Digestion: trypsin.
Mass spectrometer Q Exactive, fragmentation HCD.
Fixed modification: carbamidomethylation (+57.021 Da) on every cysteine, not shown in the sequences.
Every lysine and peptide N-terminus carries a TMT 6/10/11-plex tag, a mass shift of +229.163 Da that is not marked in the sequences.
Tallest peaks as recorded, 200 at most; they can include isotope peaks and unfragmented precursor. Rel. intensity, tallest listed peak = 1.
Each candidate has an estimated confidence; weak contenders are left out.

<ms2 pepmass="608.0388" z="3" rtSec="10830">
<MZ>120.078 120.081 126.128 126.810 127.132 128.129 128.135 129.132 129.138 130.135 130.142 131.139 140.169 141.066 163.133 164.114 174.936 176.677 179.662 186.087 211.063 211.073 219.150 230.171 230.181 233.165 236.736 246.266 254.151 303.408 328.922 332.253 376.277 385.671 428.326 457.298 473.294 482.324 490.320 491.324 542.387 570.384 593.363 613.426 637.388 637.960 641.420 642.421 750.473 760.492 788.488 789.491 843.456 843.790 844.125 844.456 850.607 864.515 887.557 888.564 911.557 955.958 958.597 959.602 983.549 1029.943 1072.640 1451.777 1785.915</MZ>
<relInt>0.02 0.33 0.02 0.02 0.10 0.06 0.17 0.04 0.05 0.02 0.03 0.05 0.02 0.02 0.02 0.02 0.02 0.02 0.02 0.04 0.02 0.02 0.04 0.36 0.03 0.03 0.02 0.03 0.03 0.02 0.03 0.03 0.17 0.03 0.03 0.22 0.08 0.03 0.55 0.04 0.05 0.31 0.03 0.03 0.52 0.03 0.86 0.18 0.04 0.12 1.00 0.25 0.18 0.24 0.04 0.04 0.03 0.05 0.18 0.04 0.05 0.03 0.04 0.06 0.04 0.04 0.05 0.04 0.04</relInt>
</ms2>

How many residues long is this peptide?
Its length is 12 residues.

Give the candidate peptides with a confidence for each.
LNLAFVANLFNK
Estimated confidence: confident

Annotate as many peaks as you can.
y1: 376.277
y2: 490.320
y3: 637.388
y4: 750.473
y5: 864.515
b2: 457.298
b3: 570.384
b4: 641.420
b5: 788.488
b6: 887.557
b7: 958.597
b8: 1072.640
y2-NH3: 473.294
a3: 542.387
a4: 613.426
a5: 760.492
precursor++: 911.557
internal AN: 186.087
F immonium: 120.081
tag ion: 230.171
tag reporter: 126.128
tag reporter: 127.132
tag reporter: 128.129
tag reporter: 128.135
tag reporter: 129.132
tag reporter: 129.138
tag reporter: 130.135
tag reporter: 130.142
tag reporter: 131.139
y2 isotope: 491.324
b4 isotope: 642.421
b5 isotope: 789.491
b6 isotope: 888.564

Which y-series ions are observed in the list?
y1, y2, y3, y4 and y5.

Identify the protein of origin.
Plastin-3 (PLS3, P13797), residues 365 to 376.